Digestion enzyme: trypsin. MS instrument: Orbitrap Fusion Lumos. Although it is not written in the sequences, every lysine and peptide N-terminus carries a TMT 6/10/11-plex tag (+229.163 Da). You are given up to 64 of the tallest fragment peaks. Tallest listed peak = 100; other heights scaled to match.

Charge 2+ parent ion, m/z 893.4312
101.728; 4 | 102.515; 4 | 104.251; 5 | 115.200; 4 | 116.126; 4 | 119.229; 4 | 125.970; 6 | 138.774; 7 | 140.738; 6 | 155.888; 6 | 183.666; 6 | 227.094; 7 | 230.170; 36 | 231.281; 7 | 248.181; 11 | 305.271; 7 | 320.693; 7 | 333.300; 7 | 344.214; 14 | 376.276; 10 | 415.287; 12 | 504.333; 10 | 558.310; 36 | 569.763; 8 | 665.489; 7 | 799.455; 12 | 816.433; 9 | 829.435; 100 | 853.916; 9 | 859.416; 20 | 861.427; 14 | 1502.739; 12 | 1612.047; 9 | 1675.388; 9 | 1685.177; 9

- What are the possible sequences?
  NVDWDM[+15.9949]M[+15.9949]EQK
Posterior probability: 0.99

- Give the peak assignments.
  230.17 is whole tag | 344.21 is b1 | 376.28 is y1 | 415.29 is a2 | 504.33 is y2 | 558.31 is b3 | 859.42 is b5

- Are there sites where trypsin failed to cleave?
  The peptide contains none.

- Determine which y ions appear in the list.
  y1 and y2.

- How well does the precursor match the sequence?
  Taking 893.4312 as the calculated m/z, the error equals 0.0 ppm.

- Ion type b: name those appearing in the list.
  b1, b3 and b5.